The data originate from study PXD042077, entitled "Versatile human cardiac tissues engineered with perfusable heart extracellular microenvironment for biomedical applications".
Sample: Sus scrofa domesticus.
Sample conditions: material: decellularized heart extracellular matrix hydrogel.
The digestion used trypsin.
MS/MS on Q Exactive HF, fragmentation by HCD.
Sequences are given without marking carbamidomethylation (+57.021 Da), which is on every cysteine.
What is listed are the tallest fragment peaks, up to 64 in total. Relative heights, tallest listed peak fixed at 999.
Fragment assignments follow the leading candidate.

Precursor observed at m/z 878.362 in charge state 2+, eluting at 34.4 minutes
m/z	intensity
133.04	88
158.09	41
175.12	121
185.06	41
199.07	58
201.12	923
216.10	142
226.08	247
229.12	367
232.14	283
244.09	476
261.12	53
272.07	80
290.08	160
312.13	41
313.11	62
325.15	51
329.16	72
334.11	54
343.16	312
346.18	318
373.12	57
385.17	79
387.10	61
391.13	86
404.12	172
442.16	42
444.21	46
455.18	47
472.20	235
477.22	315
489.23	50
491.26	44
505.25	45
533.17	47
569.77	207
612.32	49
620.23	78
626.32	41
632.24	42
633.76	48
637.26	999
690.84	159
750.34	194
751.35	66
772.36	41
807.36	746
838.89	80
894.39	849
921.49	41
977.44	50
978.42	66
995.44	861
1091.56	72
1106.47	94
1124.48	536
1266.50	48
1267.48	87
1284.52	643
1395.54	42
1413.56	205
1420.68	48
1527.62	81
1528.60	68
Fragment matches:
133.04  Imm-C(cam)
158.09  y1-NH3
175.12  y1
201.12  a2
216.10  internal NE-CO
226.08  internal NE-H2O
229.12  b2
232.14  y2
244.09  internal NE
272.07  internal EC-H2O
290.08  internal EC
325.15  b3-H2O
329.16  y3-NH3
343.16  b3
346.18  y3
373.12  internal CET-H2O
391.13  internal CET
404.12  internal NEC
444.21  a4
455.18  b4-NH3
472.20  b4
477.22  y4
533.17  internal NECE
620.23  y5-NH3
633.76  y11-H2O++
637.26  y5
750.34  y6
807.36  y7
894.39  y8
977.44  y9-H2O
978.42  y9-NH3
995.44  y9
1106.47  y10-H2O
1124.48  y10
1266.50  y11-H2O
1267.48  y11-NH3
1284.52  y11
1395.54  y12-H2O
1413.56  y12
Possible sequences:
1. DINECETSGICMNGR [almost certain]
Mods: only the fixed ones
Formula: C66H110N22O28S3
Cleavages seen: 13 of 14
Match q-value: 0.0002
Measured neutral mass: 1754.709 Da